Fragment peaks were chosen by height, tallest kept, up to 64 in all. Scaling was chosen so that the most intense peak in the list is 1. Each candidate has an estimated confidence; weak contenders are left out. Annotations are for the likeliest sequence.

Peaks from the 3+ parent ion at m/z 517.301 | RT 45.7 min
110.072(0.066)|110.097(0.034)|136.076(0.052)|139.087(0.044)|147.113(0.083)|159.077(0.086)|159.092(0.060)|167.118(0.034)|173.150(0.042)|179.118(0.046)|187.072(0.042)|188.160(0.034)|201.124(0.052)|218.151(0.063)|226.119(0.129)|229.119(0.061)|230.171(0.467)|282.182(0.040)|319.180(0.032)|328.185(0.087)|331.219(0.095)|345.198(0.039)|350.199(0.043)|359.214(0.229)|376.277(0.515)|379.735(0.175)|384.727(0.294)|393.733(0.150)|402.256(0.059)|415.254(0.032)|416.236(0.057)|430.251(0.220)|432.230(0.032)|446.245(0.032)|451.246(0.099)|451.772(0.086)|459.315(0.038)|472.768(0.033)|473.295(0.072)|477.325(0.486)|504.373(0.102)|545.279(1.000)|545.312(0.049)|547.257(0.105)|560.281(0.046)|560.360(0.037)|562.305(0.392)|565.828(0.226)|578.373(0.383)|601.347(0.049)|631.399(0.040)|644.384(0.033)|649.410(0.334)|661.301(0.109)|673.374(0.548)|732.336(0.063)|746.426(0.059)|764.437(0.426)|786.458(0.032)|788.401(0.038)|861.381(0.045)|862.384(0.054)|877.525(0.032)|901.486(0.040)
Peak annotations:
159.077: internal AD-28
187.072: internal AD
201.124: internal ID-28
229.119: internal ID
230.171: intact tag
328.185: b4-18^2
376.277: y1
384.727: b5-18^2
393.733: b5^2
451.246: b6^2
459.315: y2-18
473.295: internal DK(+229.16)
477.325: y2
560.360: y3-18
578.373: y3
631.399: y4-18
649.410: y4
673.374: b4
746.426: y5-18
764.437: y5
786.458: b5
877.525: y6
901.486: b6
Call: EADK(+229.16)IDATTK(+229.16)
Reliability: 0.99
Modified residues: a TMT 6/10/11-plex tag on K4 and a TMT 6/10/11-plex tag on K10; Calculated mass: 1548.8765 Da; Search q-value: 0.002; Source protein: Karst, isoform E (kst, A8JNJ6); Taxon: Drosophila melanogaster; Neutral mass: 1548.881 Da; Order not shown by the fragments: E1-K4

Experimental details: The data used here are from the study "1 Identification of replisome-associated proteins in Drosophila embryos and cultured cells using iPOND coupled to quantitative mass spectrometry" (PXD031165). Biological source: Drosophila melanogaster. The sample: extract: iPOND streptavidin pull-down of EdU-labelled nascent chromatin; multiplexed conditions: EdU pulse and thymidine chase replicates. Proteolytic enzyme: trypsin. Spectra were acquired by HCD fragmentation.